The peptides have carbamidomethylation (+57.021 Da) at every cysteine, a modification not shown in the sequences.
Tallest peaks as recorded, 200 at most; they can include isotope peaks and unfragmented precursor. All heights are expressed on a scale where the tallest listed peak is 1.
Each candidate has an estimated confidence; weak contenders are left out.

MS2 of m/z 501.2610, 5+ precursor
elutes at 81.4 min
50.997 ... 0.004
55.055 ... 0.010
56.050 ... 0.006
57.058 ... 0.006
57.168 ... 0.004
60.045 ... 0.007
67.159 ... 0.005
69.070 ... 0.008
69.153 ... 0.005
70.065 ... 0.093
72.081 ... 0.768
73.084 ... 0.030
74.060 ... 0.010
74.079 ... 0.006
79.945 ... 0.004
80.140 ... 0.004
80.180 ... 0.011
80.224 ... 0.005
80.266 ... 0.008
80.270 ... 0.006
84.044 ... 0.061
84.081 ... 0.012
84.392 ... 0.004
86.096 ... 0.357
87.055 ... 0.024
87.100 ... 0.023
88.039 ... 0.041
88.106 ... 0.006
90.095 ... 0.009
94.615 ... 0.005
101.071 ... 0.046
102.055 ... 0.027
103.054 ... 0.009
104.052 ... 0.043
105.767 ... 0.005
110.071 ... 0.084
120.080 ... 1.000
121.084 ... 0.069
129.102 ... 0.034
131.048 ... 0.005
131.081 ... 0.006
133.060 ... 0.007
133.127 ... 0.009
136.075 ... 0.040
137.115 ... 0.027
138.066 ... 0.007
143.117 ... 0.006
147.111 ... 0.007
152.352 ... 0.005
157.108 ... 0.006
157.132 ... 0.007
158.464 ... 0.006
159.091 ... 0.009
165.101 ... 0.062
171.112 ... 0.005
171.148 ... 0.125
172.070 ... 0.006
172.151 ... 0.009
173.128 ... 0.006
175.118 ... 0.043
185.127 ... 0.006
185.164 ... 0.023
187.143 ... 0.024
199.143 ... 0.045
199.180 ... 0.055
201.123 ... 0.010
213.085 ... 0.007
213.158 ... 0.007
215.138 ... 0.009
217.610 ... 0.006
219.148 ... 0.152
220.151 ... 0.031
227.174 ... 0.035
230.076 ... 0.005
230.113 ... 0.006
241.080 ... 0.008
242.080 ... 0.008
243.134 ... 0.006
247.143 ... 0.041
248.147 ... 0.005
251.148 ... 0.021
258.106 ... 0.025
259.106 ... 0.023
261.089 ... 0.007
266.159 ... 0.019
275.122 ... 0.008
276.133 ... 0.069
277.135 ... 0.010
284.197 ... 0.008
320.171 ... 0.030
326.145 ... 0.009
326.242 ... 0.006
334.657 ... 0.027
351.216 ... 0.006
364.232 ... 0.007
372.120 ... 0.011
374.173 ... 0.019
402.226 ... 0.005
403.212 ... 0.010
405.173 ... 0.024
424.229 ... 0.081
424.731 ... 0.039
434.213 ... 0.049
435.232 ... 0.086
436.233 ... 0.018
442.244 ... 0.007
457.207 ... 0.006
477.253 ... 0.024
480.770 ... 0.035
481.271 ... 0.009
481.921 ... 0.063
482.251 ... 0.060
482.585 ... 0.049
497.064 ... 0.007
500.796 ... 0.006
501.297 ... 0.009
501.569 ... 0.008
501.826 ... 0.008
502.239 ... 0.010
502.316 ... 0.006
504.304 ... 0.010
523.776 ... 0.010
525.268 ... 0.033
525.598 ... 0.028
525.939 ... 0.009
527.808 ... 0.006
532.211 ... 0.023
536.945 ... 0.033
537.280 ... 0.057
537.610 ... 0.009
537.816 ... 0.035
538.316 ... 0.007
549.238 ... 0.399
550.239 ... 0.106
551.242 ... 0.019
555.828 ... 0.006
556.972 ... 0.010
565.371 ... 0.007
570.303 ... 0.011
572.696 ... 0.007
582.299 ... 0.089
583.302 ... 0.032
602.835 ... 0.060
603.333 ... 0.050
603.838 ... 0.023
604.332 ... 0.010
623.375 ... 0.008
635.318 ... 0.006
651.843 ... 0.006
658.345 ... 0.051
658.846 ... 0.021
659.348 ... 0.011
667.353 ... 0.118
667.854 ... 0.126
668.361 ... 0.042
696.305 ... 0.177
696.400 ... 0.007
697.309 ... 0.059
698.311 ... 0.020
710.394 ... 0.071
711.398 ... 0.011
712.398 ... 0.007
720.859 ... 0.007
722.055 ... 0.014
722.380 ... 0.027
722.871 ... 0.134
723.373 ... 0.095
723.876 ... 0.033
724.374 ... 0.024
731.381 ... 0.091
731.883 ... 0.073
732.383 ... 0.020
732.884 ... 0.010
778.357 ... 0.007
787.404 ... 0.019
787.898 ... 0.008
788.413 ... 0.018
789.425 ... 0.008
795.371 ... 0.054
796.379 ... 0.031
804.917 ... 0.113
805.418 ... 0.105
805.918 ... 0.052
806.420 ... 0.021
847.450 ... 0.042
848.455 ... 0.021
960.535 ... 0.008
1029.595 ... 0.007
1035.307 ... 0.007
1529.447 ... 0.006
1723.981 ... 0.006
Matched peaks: y1+ 175.118 | y3+ 435.232 | y4+ 582.299 | y5+ 710.394 | y6+ 847.450 | y6++ 424.229 | y7+ 960.535 | y7++ 480.770 | y9++ 602.835 | y9+++ 402.226 | y10++ 667.353 | y11++ 731.381 | y12++ 804.917 | y12+++ 536.945 | b2+ 320.171 | b3+ 434.213 | b3++ 217.610 | b4+ 549.238 | b4++ 275.122 | b5+ 696.305 | b6+ 795.371 | y1-H2O+ 157.108 | y10-H2O++ 658.345 | y11-NH3++ 722.871 | b4-NH3+ 532.211 | internal VV-CO 171.148 | internal VV 199.143 | internal LL-CO 199.180 | internal FV-CO 219.148 | internal LL 227.174 | internal ND 230.076 | internal QE-CO 230.113 | internal FV 247.143 | internal LH 251.148 | internal QE 258.106 | internal EM 261.089 | internal HK 266.159 | internal FQ 276.133 | internal LLH 364.232 | internal EML 374.173 | internal FQE 405.173 | P immonium 70.065 | V immonium 72.081 | E-H2O immonium 84.044 | K-NH3 immonium 84.081 | L/I immonium 86.096 | N immonium 87.055 | D immonium 88.039 | Q immonium 101.071 | E immonium 102.055 | M immonium 104.052 | H immonium 110.071 | F immonium 120.080 | Y immonium 136.075 | V immonium M+1 73.084 | L/I immonium M+1 87.100 | F immonium M+1 121.084 | internal VV-CO M+1 172.151 | internal FV-CO M+1 220.151 | internal FV M+1 248.147 | internal FQ M+1 277.135 | y6++ M+1 424.731 | y3+ M+1 436.233 | y7++ M+1 481.271 | y12+++ M+1 537.280 | y12+++ M+2 537.610 | b4+ M+1 550.239 | b4+ M+2 551.242 | y4+ M+1 583.302 | y9++ M+1 603.333 | y9++ M+2 603.838 | y10-H2O++ M+1 658.846 | y10-H2O++ M+2 659.348 | y10++ M+1 667.854 | y10++ M+2 668.361 | b5+ M+1 697.309 | b5+ M+2 698.311 | y5+ M+1 711.398 | y5+ M+2 712.398 | y11-NH3++ M+1 723.373 | y11-NH3++ M+2 723.876 | y11-NH3++ M+3 724.374 | y11++ M+1 731.883 | y11++ M+2 732.383 | y11++ M+3 732.884 | b6+ M+1 796.379 | y12++ M+1 805.418 | y12++ M+2 805.918 | y12++ M+3 806.420 | y6+ M+1 848.455
Proposed sequence: RYNDFVVFQEMLLHKFPYR
Posterior probability: 99%
Modifications: none; Elemental formula: C119H172N30O28S; Explained intensity: 84%; Bonds covered: 15 of 18; Protein match: Sorting nexin-8 (SNX8, Q9Y5X2); Residues: 109-127; Order taken from the database: R1-Y2, M11-L12, P17-Y18

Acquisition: Sample species: Homo sapiens. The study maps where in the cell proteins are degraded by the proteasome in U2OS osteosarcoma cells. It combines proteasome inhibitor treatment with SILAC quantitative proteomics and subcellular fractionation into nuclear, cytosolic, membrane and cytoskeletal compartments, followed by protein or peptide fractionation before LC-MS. Protein digestion was performed with trypsin. How were the ions fragmented? By HCD.